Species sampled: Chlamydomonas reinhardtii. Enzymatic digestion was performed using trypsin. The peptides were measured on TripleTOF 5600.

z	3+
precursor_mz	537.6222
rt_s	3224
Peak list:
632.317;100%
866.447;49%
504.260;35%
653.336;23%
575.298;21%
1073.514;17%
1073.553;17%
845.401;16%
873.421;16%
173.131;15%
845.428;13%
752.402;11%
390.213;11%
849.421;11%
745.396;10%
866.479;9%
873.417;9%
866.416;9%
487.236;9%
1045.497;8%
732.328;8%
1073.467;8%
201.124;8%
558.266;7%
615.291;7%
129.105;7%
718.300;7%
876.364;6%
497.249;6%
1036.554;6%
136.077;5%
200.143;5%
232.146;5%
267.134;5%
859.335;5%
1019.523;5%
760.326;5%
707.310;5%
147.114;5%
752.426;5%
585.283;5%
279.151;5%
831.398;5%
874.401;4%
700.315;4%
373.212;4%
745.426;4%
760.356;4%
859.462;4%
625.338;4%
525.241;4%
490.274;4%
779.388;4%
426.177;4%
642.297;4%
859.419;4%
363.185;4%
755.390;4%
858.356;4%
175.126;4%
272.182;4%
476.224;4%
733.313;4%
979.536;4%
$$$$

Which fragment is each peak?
{"Imm-Y": 136.077, "y2": 232.146, "y6-H2O^2": 279.151, "y4": 390.213, "y5-NH3": 487.236, "b8^2": 490.274, "y5": 504.260, "int. VYFD": 525.241, "y6-NH3": 558.266, "y6": 575.298, "y7-NH3": 615.291, "a5": 625.338, "y7": 632.317, "b5": 653.336, "y8": 745.396, "b6": 752.402, "b7-NH3": 849.421, "b7": 866.447, "b8": 979.536, "b9-NH3": 1019.523, "b9": 1036.554, "y11": 1073.553}

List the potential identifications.
- KVYFDVNIGANSAGR - 0.99

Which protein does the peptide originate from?
Peptidyl-prolyl cis-trans isomerase (CHLRE_12g495951v5, A8JDL5), residues 40 to 54.

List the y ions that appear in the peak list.
y2, y4, y5, y6, y7, y8 and y11.

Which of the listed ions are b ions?
b5, b6, b7, b8 and b9.